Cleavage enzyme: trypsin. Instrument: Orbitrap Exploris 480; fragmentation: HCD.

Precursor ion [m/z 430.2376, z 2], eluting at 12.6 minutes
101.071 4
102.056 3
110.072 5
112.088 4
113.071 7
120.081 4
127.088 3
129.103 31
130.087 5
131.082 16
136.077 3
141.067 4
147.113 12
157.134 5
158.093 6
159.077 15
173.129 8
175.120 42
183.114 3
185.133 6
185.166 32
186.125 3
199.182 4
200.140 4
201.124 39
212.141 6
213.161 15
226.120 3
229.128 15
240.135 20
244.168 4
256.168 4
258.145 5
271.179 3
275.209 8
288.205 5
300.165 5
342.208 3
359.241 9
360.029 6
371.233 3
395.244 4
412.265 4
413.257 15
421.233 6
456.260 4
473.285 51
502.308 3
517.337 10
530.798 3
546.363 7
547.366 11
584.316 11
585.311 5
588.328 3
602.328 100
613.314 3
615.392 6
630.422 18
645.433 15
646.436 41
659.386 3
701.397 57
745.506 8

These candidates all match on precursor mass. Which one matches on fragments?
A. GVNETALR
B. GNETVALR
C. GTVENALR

The answer is C.

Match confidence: 99%
Peaks accounted for: [(102.056, "immonium E"), (112.088, "immonium R-NH3"), (131.082, "a2+"), (141.067, "b2-H2O+"), (158.093, "y1-NH3+"), (159.077, "b2+"), (173.129, "int TV-CO"), (175.120, "y1+"), (183.114, "int TV-H2O"), (201.124, "int TV"), (240.135, "b3-H2O+"), (258.145, "b3+"), (271.179, "y2-NH3+"), (288.205, "y2+"), (359.241, "y3+"), (421.233, "prec-H2O++"), (456.260, "y4-NH3+"), (473.285, "y4+"), (584.316, "y5-H2O+"), (602.328, "y5+"), (701.397, "y6+")]